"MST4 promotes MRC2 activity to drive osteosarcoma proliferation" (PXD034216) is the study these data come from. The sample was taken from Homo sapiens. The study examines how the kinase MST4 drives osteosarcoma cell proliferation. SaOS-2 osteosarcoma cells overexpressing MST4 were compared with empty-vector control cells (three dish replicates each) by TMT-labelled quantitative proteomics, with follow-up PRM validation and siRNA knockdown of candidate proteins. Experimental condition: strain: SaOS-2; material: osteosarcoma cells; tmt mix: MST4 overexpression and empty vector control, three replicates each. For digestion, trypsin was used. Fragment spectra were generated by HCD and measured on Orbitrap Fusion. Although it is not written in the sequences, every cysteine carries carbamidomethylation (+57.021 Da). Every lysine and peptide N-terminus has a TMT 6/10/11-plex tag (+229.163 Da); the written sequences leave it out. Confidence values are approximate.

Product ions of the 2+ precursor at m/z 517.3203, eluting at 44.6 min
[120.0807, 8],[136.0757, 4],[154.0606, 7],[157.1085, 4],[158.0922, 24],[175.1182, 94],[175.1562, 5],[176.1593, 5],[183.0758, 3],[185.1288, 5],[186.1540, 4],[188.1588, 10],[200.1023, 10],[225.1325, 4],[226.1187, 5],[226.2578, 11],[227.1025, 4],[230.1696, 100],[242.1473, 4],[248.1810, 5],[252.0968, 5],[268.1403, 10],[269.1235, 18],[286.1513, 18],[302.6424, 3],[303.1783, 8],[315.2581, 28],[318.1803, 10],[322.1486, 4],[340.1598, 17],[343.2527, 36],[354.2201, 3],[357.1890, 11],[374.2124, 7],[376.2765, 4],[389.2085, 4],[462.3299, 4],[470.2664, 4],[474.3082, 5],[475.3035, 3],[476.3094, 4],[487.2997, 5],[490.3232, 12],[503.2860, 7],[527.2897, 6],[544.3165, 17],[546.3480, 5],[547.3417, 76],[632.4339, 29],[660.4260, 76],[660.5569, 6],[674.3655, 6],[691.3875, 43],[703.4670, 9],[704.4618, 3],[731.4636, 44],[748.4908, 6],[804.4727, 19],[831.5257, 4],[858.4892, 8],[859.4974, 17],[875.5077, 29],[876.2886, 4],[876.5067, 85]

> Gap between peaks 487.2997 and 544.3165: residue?
The step is 57.0168; glycine (G) has residue mass 57.0215 and matches it.

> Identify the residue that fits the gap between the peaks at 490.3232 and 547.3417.
The peaks are 57.0185 apart, matching glycine (G) with residue mass 57.0215.

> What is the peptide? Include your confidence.
LFGLAQR - firm, 99%

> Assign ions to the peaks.
F immonium (120.08) | y1-H2O+ (157.11) | y1-NH3+ (158.09) | y1+ (175.12) | int LA (185.13) | int AQ (200.10) | intact tag (230.17) | int GLA (242.15) | y2-NH3+ (286.15) | y2+ (303.18) | a1+ (315.26) | int FGL (318.18) | b1+ (343.25) | y3-NH3+ (357.19) | y3+ (374.21) | a2+ (462.33) | y4-NH3+ (470.27) | y4+ (487.30) | b2+ (490.32) | y5-NH3+ (527.29) | y5+ (544.32) | b3+ (547.34) | a4+ (632.43) | b4+ (660.43) | y6-NH3+ (674.37) | y6+ (691.39) | a5+ (703.47) | b5+ (731.46)

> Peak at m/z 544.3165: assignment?
The signal at m/z 544.3165 is annotated y5+: the last 5 residues (GLAQR), charge 1+.

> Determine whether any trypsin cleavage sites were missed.
No missed cleavages.

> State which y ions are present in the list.
y1, y2, y3, y4, y5 and y6.